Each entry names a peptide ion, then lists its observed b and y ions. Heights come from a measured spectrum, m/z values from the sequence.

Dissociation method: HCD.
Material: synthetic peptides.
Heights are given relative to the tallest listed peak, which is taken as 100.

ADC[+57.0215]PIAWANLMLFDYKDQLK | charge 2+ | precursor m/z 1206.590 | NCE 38
147.113, 10 [y1]
187.071, 11 [b2]
260.197, 12 [y2]
347.102, 100 [b3]
388.255, 15 [y3]
444.155, 25 [b4]
503.282, 39 [y4]
557.239, 28 [b5]
628.276, 18 [b6]
631.377, 33 [y5]
794.441, 67 [y6]
814.355, 6 [b7]
885.392, 11 [b8]
909.468, 34 [y7]
1056.536, 31 [y8]
1169.620, 19 [y9]
1300.661, 21 [y10]
1413.745, 11 [y11]
1527.788, 9 [y12]
1598.825, 11 [y13]
1784.904, 4 [y14]

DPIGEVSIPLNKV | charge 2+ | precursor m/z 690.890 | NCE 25
118.086, 1 [y1]
213.087, 14 [b2]
246.181, 9 [y2]
326.171, 22 [b3]
360.224, 9 [y3]
383.193, 11 [b4]
435.276, 1 [y8++]
473.308, 2 [y4]
512.235, 23 [b5]
570.361, 100 [y5]
584.850, 4 [y11++]
611.304, 24 [b6]
632.351, 3 [b12++]
633.377, 8 [y12++]
683.445, 9 [y6]
698.336, 11 [b7]
770.477, 22 [y7]
811.420, 18 [b8]
869.545, 15 [y8]
908.472, 1 [b9]
998.588, 6 [y9]
1021.556, 2 [b10]
1055.609, 35 [y10]
1135.599, 2 [b11]
1168.694, 4 [y11]

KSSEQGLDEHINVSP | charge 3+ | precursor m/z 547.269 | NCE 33
116.071, 100 [y1]
203.103, 18 [y2]
216.134, 3 [b2]
432.209, 3 [b4]
512.259, 2 [y9++]
556.254, 42 [b10++]
612.796, 18 [b11++]
617.289, 4 [b6]
669.818, 78 [b12++]
719.352, 20 [b13++]
730.373, 4 [b7]
762.868, 7 [b14++]
845.400, 9 [b8]
974.443, 13 [b9]
1111.501, 6 [b10]

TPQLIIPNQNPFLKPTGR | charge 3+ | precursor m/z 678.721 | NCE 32
175.119, 4 [y1]
199.108, 10 [b2]
232.140, 2 [y2]
327.166, 11 [b3]
333.188, 1 [y3]
409.748, 2 [y7++]
430.241, 49 [y4]
440.250, 25 [b4]
458.274, 20 [y8++]
515.296, 2 [y9++]
553.334, 22 [b5]
558.336, 19 [y5]
579.325, 3 [y10++]
636.346, 4 [y11++]
666.419, 16 [b6]
671.420, 13 [y6]
684.873, 100 [y12++]
741.415, 27 [y13++]
797.957, 7 [y14++]
818.488, 7 [y7]
854.499, 6 [y15++]
877.514, 2 [b8]
915.541, 47 [y8]
918.528, 2 [y16++]
1029.584, 12 [y9]
1119.616, 2 [b10]
1157.643, 3 [y10]
1271.686, 2 [y11]
1368.738, 16 [y12]

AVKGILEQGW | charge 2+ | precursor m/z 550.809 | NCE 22
171.113, 19 [b2]
205.097, 64 [y1]
262.119, 100 [y2]
299.208, 9 [b3]
356.224, 7 [b7++]
356.229, 7 [b4]
390.177, 35 [y3]
420.253, 6 [b8++]
448.764, 12 [b9++]
465.756, 2 [y8++]
469.313, 56 [b5]
515.290, 3 [y9++]
519.220, 31 [y4]
582.397, 58 [b6]
632.304, 43 [y5]
711.440, 38 [b7]
745.388, 2 [y6]
802.409, 19 [y7]
839.499, 66 [b8]
896.520, 58 [b9]
930.504, 43 [y8]
1029.573, 1 [y9]

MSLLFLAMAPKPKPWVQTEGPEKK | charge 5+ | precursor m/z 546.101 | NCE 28
147.113, 6 [y1]
219.080, 19 [b2]
251.155, 2 [y4++]
275.208, 7 [y2]
279.666, 8 [y5++]
332.164, 9 [b3]
433.563, 2 [y11+++]
501.303, 3 [y4]
508.275, 2 [y9++]
558.325, 10 [y5]
571.319, 15 [b15+++]
583.661, 12 [y15+++]
592.316, 6 [b5]
607.340, 12 [y16+++]
649.841, 8 [y11++]
651.021, 23 [y17+++]
674.700, 61 [y18+++]
687.367, 5 [y6]
705.400, 3 [b6]
712.394, 59 [y19+++]
761.417, 100 [y20+++]
762.414, 46 [y13++]
788.415, 4 [y7]
799.112, 69 [y21+++]
874.988, 16 [y15++]
910.507, 5 [y16++]
916.473, 6 [y8]
1011.546, 5 [y18++]

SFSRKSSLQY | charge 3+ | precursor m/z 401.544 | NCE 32
182.081, 100 [y1]
235.108, 18 [b2]
347.188, 3 [b6++]
390.704, 8 [b7++]
447.246, 10 [b8++]
478.241, 10 [b4]
511.275, 6 [b9++]
606.336, 12 [b5]
693.368, 9 [b6]
780.400, 9 [b7]

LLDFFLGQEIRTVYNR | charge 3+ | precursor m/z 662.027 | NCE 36
175.119, 14 [y1]
227.175, 18 [b2]
289.162, 3 [y2]
342.202, 18 [b3]
452.225, 4 [y3]
461.267, 14 [y7++]
489.271, 1 [b4]
525.788, 2 [y8++]
551.294, 3 [y4]
589.817, 3 [y9++]
618.328, 39 [y10++]
636.339, 1 [b5]
652.341, 7 [y5]
674.870, 38 [y11++]
748.404, 46 [y12++]
821.939, 63 [y13++]
879.452, 100 [y14++]
905.480, 2 [b15++]
935.994, 18 [y15++]